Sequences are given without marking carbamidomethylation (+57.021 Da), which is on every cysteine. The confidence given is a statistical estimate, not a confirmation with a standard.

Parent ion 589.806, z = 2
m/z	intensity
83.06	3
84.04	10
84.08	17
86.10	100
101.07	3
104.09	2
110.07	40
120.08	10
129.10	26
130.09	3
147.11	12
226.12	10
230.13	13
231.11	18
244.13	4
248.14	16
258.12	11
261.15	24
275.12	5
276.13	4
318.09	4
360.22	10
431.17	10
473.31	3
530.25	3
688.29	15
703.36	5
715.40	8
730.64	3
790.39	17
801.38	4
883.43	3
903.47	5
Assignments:
y1 147.11
y2 261.15
y3 360.22
y4 473.31
y6 703.36
y7 790.39
y8 903.47
b2 276.13
y1-H2O 129.10
y1-NH3 130.09
y2-NH3 244.13
b2-H2O 258.12
b6-H2O 688.29
b7-H2O 801.38
a1 101.07
a2 248.14
internal-SDD 318.09
internal-LSDD 431.17
imm Q-NH3 84.04
imm K-NH3 84.08
imm L/I 86.10
imm F 120.08
Possible identities: {"QFLSDDIVNK": 0.99}
Theoretical neutral mass: 1177.5979 Da
Backbone bonds with an ion: 7 of 9
From protein: Venom protein (A0A646QCB8)
Residues whose order the peaks leave open: Q1-F2

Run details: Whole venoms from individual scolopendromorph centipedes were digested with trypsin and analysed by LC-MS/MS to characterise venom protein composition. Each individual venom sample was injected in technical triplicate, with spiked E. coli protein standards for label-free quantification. The sample: organism: Hemiscolopendra marginata; material: whole venom; extract: tryptic digest with spiked E. coli protein standards. The proteins had been digested by trypsin. Recorded on Q Exactive HF.